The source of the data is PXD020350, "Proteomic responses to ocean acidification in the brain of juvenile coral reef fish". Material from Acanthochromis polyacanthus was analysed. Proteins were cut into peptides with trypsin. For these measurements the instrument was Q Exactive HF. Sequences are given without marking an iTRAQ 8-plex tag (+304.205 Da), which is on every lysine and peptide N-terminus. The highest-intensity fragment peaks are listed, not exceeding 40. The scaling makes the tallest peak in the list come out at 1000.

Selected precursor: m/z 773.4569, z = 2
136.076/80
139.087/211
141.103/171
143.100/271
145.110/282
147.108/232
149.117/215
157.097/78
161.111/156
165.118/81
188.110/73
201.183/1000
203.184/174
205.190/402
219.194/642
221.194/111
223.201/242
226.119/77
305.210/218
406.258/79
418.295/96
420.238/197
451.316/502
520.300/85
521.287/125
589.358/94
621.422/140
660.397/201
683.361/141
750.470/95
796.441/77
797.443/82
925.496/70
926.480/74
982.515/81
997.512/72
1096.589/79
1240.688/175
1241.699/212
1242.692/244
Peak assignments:
mz,ion
451.316,y(1)
621.422,y(3)
750.470,y(4)
406.258,b(1)
520.300,b(2)
683.361,b(3)
796.441,b(4)
925.496,b(5)
982.515,b(6)
136.076,Imm-Y
305.210,cleaved tag
Proposed sequence: TNYIEGIK
Reliability: 99%
Other contenders: none
Error: -2.0 ppm
Intensity explained: 21%
Observed mass: 1544.899 Da
Order taken from the database: none